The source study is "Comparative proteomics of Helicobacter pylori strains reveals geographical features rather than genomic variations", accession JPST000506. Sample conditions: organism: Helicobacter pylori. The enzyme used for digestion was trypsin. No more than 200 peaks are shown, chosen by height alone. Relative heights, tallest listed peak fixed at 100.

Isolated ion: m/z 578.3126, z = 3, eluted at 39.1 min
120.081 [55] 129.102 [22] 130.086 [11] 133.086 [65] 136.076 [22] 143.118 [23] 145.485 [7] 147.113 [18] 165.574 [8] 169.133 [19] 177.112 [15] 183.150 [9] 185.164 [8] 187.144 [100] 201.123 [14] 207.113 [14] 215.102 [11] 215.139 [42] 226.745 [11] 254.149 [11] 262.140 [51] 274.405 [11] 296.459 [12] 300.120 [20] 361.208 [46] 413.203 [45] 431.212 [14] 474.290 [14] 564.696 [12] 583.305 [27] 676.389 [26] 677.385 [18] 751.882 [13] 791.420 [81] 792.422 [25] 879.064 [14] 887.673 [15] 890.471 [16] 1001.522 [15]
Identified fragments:
y1: 147.113
y2: 262.140
y3: 361.208
y4: 474.290
y6: 676.389
y7: 791.420
y8: 890.471
b2: 215.139
b4: 431.212
y1-H2O: 129.102
y1-NH3: 130.086
y9-H2O: 1001.522
b4-H2O: 413.203
b6-H2O: 583.305
a2: 187.144
SL internal: 201.123
VD internal: 215.102
y6 iso1: 677.385
y7 iso1: 792.422
Top hit: TLESLGLEVDTTIVDK
Certainty: 0.99
Mods: none | Molecular formula: C75H129N17O29 | Calculated mass: 1731.9142 Da | Mass error: +1.0 ppm | Matched intensity: 62% | Cleavages seen: 9 of 15 | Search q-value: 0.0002